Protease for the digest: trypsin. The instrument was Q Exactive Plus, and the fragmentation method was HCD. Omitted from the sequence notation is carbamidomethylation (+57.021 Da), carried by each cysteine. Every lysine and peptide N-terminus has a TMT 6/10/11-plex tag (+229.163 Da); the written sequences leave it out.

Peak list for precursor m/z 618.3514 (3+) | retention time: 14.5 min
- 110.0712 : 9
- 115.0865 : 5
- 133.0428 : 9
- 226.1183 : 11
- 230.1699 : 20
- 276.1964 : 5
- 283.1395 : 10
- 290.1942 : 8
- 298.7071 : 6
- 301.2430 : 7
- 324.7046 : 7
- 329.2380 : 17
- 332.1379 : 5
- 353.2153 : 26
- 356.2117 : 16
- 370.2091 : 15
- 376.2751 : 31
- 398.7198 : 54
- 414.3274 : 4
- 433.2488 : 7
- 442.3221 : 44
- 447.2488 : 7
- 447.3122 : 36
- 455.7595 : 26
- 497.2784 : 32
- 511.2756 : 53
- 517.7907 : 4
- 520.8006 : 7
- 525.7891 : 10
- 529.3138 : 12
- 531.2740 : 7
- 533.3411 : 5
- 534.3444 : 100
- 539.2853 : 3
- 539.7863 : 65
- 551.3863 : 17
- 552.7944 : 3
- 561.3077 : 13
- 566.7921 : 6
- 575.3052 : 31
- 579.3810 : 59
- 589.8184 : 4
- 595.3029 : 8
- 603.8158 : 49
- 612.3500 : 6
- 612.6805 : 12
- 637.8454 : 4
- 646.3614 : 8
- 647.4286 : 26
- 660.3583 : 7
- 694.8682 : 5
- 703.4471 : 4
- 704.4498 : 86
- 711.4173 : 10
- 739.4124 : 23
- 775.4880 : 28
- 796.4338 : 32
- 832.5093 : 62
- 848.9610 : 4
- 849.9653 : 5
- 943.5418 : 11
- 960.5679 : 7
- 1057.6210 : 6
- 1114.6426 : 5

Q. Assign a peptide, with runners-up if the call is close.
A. VLHCGPQGAGLSAK
How sure: 99%
Other contenders: none

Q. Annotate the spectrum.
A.
110.0712,imm H
133.0428,imm C(cam)
226.1183,internal-PQ
230.1699,tag ion
283.1395,internal-GPQ
290.1942,b3^2
301.2430,a1
329.2380,b1
370.2091,b4^2
376.2751,y1
398.7198,b5^2
414.3274,a2
442.3221,b2
447.2488,b6^2
447.3122,y2
511.2756,b7^2
520.8006,y9-17^2
529.3138,y9^2
531.2740,b8-17^2
534.3444,y3
539.7863,b8^2
551.3863,a3
566.7921,b9-17^2
575.3052,b9^2
579.3810,b3
595.3029,b10-17^2
603.8158,b10^2
612.3500,parent-18^3
612.6805,parent-17^3
637.8454,y11^2
647.4286,y4
660.3583,b11^2
694.8682,b12-18^2
704.4498,y5
711.4173,a4
739.4124,b4
775.4880,y6
796.4338,b5
832.5093,y7
943.5418,y8-17
960.5679,y8
1057.6210,y9
1114.6426,y10